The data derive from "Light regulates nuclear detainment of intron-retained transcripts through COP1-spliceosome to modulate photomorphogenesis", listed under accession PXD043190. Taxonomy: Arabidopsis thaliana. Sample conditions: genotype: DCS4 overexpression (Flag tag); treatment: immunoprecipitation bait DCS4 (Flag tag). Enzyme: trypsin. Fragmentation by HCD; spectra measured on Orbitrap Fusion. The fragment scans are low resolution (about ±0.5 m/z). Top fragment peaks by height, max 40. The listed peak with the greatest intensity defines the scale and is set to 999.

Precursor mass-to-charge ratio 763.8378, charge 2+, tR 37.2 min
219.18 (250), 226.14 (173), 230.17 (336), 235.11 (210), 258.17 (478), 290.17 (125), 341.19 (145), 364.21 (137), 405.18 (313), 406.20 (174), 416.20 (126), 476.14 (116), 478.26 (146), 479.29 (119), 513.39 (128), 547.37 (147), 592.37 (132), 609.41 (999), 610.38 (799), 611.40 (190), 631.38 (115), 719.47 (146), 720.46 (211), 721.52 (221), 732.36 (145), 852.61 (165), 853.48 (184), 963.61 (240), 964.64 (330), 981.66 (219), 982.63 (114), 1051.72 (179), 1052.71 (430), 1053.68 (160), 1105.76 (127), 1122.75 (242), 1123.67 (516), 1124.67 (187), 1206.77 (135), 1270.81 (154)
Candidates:
1. AWM[+15.9949]AAQDQPHENL	secure
Modified residues: oxidation on M3; Elemental formula: C65H95N19O22S; Cleavages seen: 6 of 12; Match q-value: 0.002; Source protein: Photosystem II D2 protein (psbD, P56761); Observed mass: 1525.661 Da
Assignments:
y5 609.41
y7 852.61
y9 1051.72
y10 1122.75
b2 258.17
b3 405.18
b4 476.14
b5 547.37
y5-NH3 592.37
y6-NH3 720.46
y8-NH3 963.61
a2 230.17
y6-H2O or y12-H2O^2 719.47